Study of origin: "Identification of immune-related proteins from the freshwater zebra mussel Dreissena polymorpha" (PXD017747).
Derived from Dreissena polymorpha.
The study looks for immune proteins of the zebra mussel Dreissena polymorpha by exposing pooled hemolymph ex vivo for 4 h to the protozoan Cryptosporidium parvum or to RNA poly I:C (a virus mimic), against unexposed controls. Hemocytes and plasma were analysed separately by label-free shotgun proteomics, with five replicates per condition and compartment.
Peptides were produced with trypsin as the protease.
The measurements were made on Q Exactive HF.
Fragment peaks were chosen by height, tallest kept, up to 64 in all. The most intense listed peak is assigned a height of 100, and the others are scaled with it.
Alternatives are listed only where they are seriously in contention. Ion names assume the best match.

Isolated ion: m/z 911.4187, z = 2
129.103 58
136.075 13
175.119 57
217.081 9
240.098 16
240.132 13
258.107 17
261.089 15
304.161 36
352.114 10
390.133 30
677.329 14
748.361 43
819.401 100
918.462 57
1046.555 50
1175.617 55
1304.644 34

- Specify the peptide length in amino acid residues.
  The peptide has 15 residues.

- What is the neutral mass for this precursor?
  Using (m/z − 1.00728) × 2, the mass is 1820.823 Da.

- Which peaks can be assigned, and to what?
  y1+ (175.119) | y2+ (304.161) | y5+ (677.329) | y6+ (748.361) | y7+ (819.401) | y8+ (918.462) | y9+ (1046.555) | y10+ (1175.617) | y11+ (1304.644) | b2+ (261.089) | b3+ (390.133) | EQ-H2O internal (240.098) | EQ internal (258.107)

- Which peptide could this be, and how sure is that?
  MEEQEEKVAAMLEER
P(correct): 0.99
Next best: n/a

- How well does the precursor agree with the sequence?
  Calculation gives m/z 911.4215, hence an error of -3.1 ppm.

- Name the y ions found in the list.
  y1, y2, y5, y6, y7, y8, y9, y10 and y11.

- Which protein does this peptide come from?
  Myosin motor domain-containing protein (DPMN_026642, A0A9D4RDQ0), residues 824 to 838.

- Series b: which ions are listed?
  b2 and b3.